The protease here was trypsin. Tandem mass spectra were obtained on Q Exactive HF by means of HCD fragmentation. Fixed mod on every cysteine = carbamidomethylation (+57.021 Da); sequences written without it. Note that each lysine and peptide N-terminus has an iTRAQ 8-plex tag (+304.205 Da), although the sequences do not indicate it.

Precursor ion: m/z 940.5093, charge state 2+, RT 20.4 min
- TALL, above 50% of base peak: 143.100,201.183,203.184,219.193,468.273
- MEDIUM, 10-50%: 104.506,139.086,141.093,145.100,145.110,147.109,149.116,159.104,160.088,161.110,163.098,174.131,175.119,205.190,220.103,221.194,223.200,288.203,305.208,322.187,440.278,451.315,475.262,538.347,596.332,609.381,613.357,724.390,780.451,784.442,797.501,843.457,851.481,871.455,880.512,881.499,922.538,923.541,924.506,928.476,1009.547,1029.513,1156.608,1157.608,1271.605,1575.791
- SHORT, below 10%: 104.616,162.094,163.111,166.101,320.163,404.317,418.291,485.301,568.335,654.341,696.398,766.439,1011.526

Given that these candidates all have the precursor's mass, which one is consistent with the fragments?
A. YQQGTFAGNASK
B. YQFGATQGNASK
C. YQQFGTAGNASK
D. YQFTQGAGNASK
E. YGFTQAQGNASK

C, peptide YQQFGTAGNASK. Matched b and y ions per candidate: 11 for A, 9 for B, 13 for C, 9 for D and 6 for E.

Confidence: near certain
Fragment matches: 305.208: intact tag | 440.278: a1 | 451.315: y1 | 468.273: b1 | 538.347: y2 | 568.335: a2 | 596.332: b2 | 609.381: y3 | 696.398: a3 | 724.390: b3 | 780.451: y5 | 843.457: a4 | 851.481: y6 | 871.455: b4 | 928.476: b5 | 1009.547: y8 | 1011.526: b6-H2O | 1029.513: b6 | 1156.608: y9 | 1157.608: y9 13C | 1271.605: b9